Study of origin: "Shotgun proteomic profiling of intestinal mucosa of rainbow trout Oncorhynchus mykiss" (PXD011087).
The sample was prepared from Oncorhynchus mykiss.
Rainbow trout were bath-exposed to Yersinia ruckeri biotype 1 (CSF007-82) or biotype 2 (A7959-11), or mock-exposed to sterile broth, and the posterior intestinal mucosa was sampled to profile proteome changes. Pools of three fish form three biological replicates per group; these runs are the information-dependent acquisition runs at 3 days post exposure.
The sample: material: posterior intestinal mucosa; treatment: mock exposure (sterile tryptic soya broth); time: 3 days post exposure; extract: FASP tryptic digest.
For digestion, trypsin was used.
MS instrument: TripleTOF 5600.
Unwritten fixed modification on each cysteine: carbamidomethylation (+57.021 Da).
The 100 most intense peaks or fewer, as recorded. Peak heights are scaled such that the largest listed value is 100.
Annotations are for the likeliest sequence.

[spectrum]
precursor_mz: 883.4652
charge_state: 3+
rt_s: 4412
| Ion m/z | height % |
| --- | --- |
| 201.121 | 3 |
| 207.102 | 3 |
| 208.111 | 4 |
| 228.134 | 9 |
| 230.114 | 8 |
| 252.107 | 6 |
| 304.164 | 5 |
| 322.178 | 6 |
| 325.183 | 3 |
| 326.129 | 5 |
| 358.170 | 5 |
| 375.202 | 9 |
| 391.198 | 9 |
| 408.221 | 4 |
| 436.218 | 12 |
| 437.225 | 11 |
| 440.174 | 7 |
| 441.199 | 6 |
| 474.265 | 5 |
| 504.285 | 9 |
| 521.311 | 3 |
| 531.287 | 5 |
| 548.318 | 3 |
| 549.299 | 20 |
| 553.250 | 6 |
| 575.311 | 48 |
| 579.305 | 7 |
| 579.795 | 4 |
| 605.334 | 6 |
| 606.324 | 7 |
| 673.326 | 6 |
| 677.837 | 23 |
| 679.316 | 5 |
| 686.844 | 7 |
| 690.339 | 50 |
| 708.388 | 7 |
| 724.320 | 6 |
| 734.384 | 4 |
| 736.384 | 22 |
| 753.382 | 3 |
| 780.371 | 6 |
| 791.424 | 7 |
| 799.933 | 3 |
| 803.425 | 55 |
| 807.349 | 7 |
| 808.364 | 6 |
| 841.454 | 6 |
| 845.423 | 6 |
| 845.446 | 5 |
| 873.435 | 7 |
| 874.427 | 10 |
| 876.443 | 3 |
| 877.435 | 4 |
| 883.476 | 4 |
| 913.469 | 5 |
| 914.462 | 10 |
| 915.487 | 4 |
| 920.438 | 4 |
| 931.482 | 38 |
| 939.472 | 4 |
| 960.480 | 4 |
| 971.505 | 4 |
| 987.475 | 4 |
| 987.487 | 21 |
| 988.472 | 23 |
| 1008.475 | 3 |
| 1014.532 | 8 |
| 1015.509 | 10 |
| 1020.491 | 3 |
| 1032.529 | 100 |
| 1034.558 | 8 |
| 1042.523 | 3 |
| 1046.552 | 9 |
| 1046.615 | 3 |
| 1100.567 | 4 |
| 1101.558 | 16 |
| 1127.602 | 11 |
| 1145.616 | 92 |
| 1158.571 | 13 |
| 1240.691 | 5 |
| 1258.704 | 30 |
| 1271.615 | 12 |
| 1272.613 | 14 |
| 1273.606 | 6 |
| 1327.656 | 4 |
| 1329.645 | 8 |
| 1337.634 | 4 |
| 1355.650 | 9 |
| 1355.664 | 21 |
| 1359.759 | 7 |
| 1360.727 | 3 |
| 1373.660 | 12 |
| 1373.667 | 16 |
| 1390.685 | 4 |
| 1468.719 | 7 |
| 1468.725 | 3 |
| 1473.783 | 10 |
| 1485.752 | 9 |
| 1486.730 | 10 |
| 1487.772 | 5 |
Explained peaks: y2 +ER = 304.164; y3 +A = 375.202; y4 +V = 474.265; y5 +T = 575.311; y6 +D = 690.339; y7 +I = 803.425; y8 +Q = 931.482; y9 +T = 1032.529; y10 +L = 1145.616; y11 +L = 1258.704; y12 +T = 1359.759; y13 +N = 1473.783; b13 = 1390.685; y3-NH3 = 358.170; y8-H2O = 913.469; y8-NH3 = 914.462; y9-H2O = 1014.532; y9-NH3 = 1015.509; y10-H2O = 1127.602; y11-H2O = 1240.691; y17-NH3²⁺ = 939.472; b2-H2O = 208.111; b3-NH3 = 322.178; b4-NH3 = 436.218; b5-H2O = 548.318; b5-NH3 = 549.299; b6-H2O = 605.334; b6-NH3 = 606.324; b7-H2O = 736.384; b8-H2O = 873.435; b8-NH3 = 874.427; b9-H2O = 987.487; b9-NH3 = 988.472; b10-H2O = 1100.567; b10-NH3 = 1101.558; b11-NH3 = 1158.571; b11-H2O²⁺ = 579.305; b11-NH3²⁺ = 579.795; b12-H2O = 1271.615; b12-NH3 = 1272.613; b13-NH3 = 1373.660; b13-H2O²⁺ = 686.844; b14-H2O = 1485.752; b14-NH3 = 1486.730; b15-H2O²⁺ = 799.933; b18-NH3²⁺ = 971.505; TV internal = 201.121; LN internal = 228.134; TQ internal = 230.114; HN internal = 252.107; GMH internal = 326.129; b12-NH3 iso1 = 1273.606
Interpretation: QPLNIGMHNLGNTLLTQIDTVAER (very strong)
Modifications: none
Share of listed intensity explained: 73%
Observed mass: 2647.374 Da